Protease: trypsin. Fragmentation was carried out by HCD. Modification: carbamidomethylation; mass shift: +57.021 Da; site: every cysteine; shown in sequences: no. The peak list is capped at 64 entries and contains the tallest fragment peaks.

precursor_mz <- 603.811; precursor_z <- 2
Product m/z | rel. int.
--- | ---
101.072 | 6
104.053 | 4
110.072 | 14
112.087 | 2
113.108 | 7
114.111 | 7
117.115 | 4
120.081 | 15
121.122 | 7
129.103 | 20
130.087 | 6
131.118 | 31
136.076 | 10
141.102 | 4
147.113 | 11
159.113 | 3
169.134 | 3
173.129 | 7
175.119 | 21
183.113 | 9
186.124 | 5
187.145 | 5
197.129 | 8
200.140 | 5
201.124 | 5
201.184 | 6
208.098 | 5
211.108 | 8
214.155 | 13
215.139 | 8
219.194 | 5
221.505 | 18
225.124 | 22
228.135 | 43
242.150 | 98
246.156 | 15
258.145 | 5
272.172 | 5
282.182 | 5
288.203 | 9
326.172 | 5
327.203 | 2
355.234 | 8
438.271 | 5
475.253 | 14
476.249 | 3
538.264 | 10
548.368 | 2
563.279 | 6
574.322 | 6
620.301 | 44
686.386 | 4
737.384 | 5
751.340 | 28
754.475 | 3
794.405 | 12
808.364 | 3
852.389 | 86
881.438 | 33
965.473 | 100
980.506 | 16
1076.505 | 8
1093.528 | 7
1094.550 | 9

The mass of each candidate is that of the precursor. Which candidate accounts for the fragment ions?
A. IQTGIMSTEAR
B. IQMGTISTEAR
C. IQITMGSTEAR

Pick C, IQITMGSTEAR.

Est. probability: 0.99
Annotation:
- 101.072: imm. Q
- 104.053: imm. M
- 112.087: imm. R-NH3
- 175.119: y1
- 187.145: IT-CO internal
- 197.129: IT-H2O internal
- 214.155: a2
- 215.139: IT internal
- 225.124: b2-NH3
- 242.150: b2
- 246.156: y2
- 355.234: b3
- 438.271: b4-H2O
- 476.249: y4
- 538.264: y10-H2O^2
- 563.279: y5
- 620.301: y6
- 751.340: y7
- 852.389: y8
- 965.473: y9
- 1076.505: y10-NH3
- 1093.528: y10
Probable second peptide in the scan: INVSGYVAQEK (2+), giving y1 147.113, b2 228.135, b3 327.203, y4 475.253, y5 574.322, y6 737.384, y7 794.405, y8 881.438, y9 980.506, y10 1094.550